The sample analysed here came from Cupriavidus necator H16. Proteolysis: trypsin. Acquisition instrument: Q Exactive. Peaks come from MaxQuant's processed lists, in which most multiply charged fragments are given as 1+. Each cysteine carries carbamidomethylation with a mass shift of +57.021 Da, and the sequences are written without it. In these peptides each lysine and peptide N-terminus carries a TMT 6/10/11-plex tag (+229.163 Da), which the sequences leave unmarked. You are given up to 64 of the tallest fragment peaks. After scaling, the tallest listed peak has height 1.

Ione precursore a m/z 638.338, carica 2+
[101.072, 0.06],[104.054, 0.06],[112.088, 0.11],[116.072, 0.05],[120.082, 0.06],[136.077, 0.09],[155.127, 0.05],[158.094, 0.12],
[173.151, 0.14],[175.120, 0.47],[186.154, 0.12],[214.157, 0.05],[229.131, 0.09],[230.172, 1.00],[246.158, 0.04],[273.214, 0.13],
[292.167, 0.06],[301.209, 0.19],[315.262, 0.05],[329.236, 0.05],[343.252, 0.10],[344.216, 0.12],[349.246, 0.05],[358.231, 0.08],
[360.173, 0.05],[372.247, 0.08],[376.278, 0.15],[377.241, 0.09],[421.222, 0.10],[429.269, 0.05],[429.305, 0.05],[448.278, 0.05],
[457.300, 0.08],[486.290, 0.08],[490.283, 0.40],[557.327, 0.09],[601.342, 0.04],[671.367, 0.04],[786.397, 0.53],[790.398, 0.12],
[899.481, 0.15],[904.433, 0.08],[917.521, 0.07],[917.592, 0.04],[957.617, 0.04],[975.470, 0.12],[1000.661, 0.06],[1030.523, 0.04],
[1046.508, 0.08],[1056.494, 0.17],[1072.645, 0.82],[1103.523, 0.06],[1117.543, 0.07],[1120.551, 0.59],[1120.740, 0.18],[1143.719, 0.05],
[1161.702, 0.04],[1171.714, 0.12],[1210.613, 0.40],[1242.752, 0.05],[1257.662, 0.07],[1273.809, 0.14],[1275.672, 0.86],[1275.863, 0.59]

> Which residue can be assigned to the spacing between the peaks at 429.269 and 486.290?
Peak-to-peak difference 57.021; matches glycine (G), residue mass 57.021.

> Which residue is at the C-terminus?
R = arginine.

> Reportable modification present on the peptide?
None to report.

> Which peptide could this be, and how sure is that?
AAGGANDLMAR
Conf.: 99%

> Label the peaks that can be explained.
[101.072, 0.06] [unassigned],[104.054, 0.06] [imm. M],[112.088, 0.11] [imm. R-NH3],[116.072, 0.05] [unassigned],[120.082, 0.06] [unassigned],[136.077, 0.09] [unassigned],[155.127, 0.05] [unassigned],[158.094, 0.12] [y1-NH3],
[173.151, 0.14] [unassigned],[175.120, 0.47] [y1],[186.154, 0.12] [unassigned],[214.157, 0.05] [unassigned],[229.131, 0.09] [y2-NH3],[230.172, 1.00] [intact tag],[246.158, 0.04] [y2],[273.214, 0.13] [a1],
[292.167, 0.06] [unassigned],[301.209, 0.19] [b1],[315.262, 0.05] [unassigned],[329.236, 0.05] [unassigned],[343.252, 0.10] [unassigned],[344.216, 0.12] [unassigned],[349.246, 0.05] [unassigned],[358.231, 0.08] [unassigned],
[360.173, 0.05] [y3-NH3],[372.247, 0.08] [b2],[376.278, 0.15] [unassigned],[377.241, 0.09] [unassigned],[421.222, 0.10] [unassigned],[429.269, 0.05] [b3],[429.305, 0.05] [unassigned],[448.278, 0.05] [unassigned],
[457.300, 0.08] [unassigned],[486.290, 0.08] [b4],[490.283, 0.40] [y4],[557.327, 0.09] [b5],[601.342, 0.04] [unassigned],[671.367, 0.04] [b6],[786.397, 0.53] [b7],[790.398, 0.12] [y7],
[899.481, 0.15] [b8],[904.433, 0.08] [y9],[917.521, 0.07] [unassigned],[917.592, 0.04] [unassigned],[957.617, 0.04] [unassigned],[975.470, 0.12] [y10],[1000.661, 0.06] [unassigned],[1030.523, 0.04] [b9],
[1046.508, 0.08] [unassigned],[1056.494, 0.17] [unassigned],[1072.645, 0.82] [unassigned],[1103.523, 0.06] [unassigned],[1117.543, 0.07] [unassigned],[1120.551, 0.59] [unassigned],[1120.740, 0.18] [unassigned],[1143.719, 0.05] [unassigned],
[1161.702, 0.04] [unassigned],[1171.714, 0.12] [unassigned],[1210.613, 0.40] [unassigned],[1242.752, 0.05] [unassigned],[1257.662, 0.07] [unassigned],[1273.809, 0.14] [unassigned],[1275.672, 0.86] [precursor],[1275.863, 0.59] [unassigned]